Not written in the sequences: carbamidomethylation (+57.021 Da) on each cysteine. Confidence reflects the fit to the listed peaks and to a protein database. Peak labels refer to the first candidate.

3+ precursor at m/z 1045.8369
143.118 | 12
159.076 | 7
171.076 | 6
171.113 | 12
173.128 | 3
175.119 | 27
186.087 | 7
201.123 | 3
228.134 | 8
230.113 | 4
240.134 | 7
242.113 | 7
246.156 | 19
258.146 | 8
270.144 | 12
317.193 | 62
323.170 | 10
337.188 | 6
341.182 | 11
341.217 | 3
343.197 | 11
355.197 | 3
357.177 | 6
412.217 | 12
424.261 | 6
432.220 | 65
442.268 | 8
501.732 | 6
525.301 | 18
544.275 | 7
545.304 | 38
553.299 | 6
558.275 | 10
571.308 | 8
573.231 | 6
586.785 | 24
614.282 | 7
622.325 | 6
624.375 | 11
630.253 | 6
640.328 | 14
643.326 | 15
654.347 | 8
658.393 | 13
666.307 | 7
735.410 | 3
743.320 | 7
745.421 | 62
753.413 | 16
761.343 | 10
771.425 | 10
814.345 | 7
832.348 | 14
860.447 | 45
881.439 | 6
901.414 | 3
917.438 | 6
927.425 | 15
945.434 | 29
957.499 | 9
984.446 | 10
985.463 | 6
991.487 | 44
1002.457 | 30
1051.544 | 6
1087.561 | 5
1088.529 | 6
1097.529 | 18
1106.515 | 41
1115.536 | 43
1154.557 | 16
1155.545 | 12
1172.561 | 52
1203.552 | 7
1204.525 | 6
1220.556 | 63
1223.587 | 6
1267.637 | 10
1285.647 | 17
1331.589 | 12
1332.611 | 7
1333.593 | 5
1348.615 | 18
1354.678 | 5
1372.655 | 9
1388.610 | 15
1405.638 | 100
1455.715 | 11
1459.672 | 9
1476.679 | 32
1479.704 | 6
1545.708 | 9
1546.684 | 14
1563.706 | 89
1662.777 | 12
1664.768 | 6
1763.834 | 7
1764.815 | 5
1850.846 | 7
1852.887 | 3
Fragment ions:
  175.119 y1+
  246.156 y2+
  317.193 y3+
  432.220 y4+
  545.304 y5+
  658.393 y6+
  745.421 y7+
  860.447 y8+
  991.487 y9+
  1106.515 y10+
  1220.556 y11+
  1348.615 y12+
  1405.638 y13+
  1476.679 y14+
  1563.706 y15+
  1662.777 y16+
  1763.834 y17+
  1850.846 y18+
  242.113 b3+
  355.197 b4+
  614.282 b7+
  832.348 b9+
  945.434 b10+
  1002.457 b11+
  1115.536 b12+
  1172.561 b13+
  1285.647 b14+
  1331.589 y12-NH3+
  1388.610 y13-NH3+
  1545.708 y15-H2O+
  1546.684 y15-NH3+
  337.188 b4-H2O+
  814.345 b9-H2O+
  881.439 b10-CH4SO+
  927.425 b10-H2O+
  984.446 b11-H2O+
  1051.544 b12-CH4SO+
  1097.529 b12-H2O+
  1154.557 b13-H2O+
  1267.637 b14-H2O+
  1354.678 b15-H2O+
  1455.715 b16-H2O+
  917.438 a10+
  143.118 internal LG-CO
  159.076 internal SA
  171.113 internal LG
  173.128 internal SL-CO
  186.087 internal GQ
  201.123 internal SL
  228.134 internal GIG
  240.134 internal LSG-H2O
  258.146 internal LSG
  341.217 internal LGIG
Candidate peptides:
1. GPSLSGDM(ox)ALGIGISTVSAGQNDMDSLIDAAR (secure)
PTMs: oxidation on M8 | Chemical formula: C128H215N37O50S2 | Monoisotopic mass: 3134.4860 Da | Explained intensity: 75% | Order taken from the database: G1-S3, S5-D7, M8-A9

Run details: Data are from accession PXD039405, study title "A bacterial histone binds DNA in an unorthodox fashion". Sample conditions: organism: Bdellovibrio bacteriovorus; material: cells; extract: whole cell extract; method: Q Exactive, HCD, 120 min gradient. Peptides were generated by digestion with trypsin. Fragmentation was carried out by HCD.